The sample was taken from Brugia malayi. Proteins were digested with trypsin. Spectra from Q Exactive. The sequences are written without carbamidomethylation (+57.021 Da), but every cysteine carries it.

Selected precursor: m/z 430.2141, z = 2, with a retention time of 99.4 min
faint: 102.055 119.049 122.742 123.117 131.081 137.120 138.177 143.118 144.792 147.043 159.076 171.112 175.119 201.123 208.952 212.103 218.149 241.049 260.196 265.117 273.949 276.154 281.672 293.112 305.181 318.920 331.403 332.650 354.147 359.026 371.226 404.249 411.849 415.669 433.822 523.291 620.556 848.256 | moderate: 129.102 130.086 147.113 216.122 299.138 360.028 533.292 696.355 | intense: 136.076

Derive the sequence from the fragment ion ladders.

Precursor (2+) at m/z 430.2141: neutral mass 858.414 Da.

In the y series, reading runs from the C-terminus and begins at water plus a proton (19.018):
y1 147.113: +128.095 = K
y2 218.149: +71.036 = A
y3 305.181: +87.032 = S
y4 404.249: +99.068 = V
y5 533.292: +129.043 = E
y6 696.355: +163.063 = Y
MH+ - last y ion: 163.07 = Y

Record: peptide YYEVSAK, matched; mass 858.412 Da, calculated.

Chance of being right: 99%
Identified fragments: 102.06 imm. E | 129.10 y1-18 | 130.09 y1-17 | 131.08 internal SA-28 | 136.08 imm. Y | 147.11 y1 | 159.08 internal SA | 201.12 y2-17 | 218.15 y2 | 265.12 internal YE-28 | 293.11 internal YE | 299.14 a2 | 305.18 y3 | 404.25 y4 | 533.29 y5 | 696.36 y6